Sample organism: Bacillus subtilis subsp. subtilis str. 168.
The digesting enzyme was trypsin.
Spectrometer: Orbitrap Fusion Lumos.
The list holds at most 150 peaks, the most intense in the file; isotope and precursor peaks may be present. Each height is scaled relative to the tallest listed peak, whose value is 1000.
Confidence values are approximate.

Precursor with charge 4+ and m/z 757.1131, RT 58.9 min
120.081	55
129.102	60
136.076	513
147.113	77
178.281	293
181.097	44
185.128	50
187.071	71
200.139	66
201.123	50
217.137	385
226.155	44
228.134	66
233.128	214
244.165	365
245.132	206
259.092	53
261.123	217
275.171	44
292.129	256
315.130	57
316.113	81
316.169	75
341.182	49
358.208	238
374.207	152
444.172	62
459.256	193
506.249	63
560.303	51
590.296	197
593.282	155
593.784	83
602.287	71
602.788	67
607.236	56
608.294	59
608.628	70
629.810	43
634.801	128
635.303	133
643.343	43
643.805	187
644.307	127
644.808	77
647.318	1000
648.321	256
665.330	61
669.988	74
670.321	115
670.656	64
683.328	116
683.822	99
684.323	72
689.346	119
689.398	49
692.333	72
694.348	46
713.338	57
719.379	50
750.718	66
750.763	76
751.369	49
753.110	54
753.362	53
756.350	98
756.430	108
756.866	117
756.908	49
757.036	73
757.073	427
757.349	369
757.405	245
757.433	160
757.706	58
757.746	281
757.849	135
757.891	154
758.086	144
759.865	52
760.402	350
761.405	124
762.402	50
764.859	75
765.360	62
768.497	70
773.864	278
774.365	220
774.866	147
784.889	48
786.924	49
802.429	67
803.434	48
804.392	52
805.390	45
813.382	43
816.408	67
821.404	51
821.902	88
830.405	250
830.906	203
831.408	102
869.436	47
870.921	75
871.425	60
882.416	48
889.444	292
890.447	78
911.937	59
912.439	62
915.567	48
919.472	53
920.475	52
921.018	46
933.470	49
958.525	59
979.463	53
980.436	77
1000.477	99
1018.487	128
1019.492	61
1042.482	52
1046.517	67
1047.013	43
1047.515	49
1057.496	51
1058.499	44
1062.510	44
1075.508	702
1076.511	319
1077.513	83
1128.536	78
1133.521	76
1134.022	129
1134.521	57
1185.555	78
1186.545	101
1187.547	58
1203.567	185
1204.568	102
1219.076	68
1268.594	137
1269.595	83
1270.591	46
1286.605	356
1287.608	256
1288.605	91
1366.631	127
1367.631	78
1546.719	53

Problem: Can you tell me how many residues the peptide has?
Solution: 27 residues long.

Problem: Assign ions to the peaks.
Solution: y(1)+ at 147.113, y(2)+ at 244.165, y(3)+ at 358.208, y(4)+ at 459.256, y(5)+ at 590.296, y(6)+ at 647.318, y(7)+ at 760.402, y(8)+ at 889.444, y(9)+ at 1018.487, y(10)+ at 1075.508, y(11)+ at 1203.567, y(11)++ at 602.287, y(12)+ at 1366.631, b(2)+ at 245.132, b(3)+ at 316.169, b(8)+ at 869.436, b(9)+ at 1000.477, b(10)+ at 1128.536, b(11)+ at 1185.555, b(11)++ at 593.282, b(12)+ at 1286.605, b(12)++ at 643.805, b(13)++ at 692.333, b(14)+ at 1546.719, b(14)++ at 773.864, b(15)++ at 830.405, b(16)++ at 911.937, b(20)++ at 1133.521, y(1)-H2O+ at 129.102, y(2)-H2O+ at 226.155, y(3)-NH3+ at 341.182, y(10)-H2O+ at 1057.496, y(11)-NH3+ at 1186.545, y(14)-NH3++ at 813.382, b(12)-H2O+ at 1268.594, b(12)-H2O++ at 634.801, b(13)-H2O++ at 683.328, b(14)-H2O++ at 764.859, b(15)-H2O++ at 821.404, a(2)+ at 217.137, int. LA at 185.128, int. GE at 187.071, int. PY-CO at 233.128, int. EE at 259.092, int. PY at 261.123, int. YQ at 292.129, int. QGE at 315.130, int. GEE at 316.113, int. PYI at 374.207, int. QGEE at 444.172, int. PYIYQ at 665.330, immonium Y at 136.076, b(11)++ isotope at 593.784, y(11)++ isotope at 602.788, b(12)-H2O++ isotope at 635.303, b(12)++ isotope at 644.307, b(12)++ 2nd isotope at 644.808, y(6)+ isotope at 648.321, y(7)+ isotope at 761.405, y(7)+ 2nd isotope at 762.402, b(14)-H2O++ isotope at 765.360, b(14)++ isotope at 774.365, b(14)++ 2nd isotope at 774.866, b(15)-H2O++ isotope at 821.902, b(15)++ isotope at 830.906, b(15)++ 2nd isotope at 831.408, y(8)+ isotope at 890.447, b(16)++ isotope at 912.439, y(9)+ isotope at 1019.492, y(10)-H2O+ isotope at 1058.499, y(10)+ isotope at 1076.511, y(10)+ 2nd isotope at 1077.513, b(20)++ isotope at 1134.022, b(20)++ 2nd isotope at 1134.521, y(11)-NH3+ isotope at 1187.547, y(11)+ isotope at 1204.568, b(12)-H2O+ isotope at 1269.595, b(12)-H2O+ 2nd isotope at 1270.591, b(12)+ isotope at 1287.608, b(12)+ 2nd isotope at 1288.605, y(12)+ isotope at 1367.631

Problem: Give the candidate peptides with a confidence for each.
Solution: MLATAIHMMQGTPYIYQGEELGMTNPK
Est. probability: 0.99
Also possible: none

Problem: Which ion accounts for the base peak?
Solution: Assignment for m/z 647.318: y(6)+, i.e. the last 6 residues (GMTNPK), charge 1+.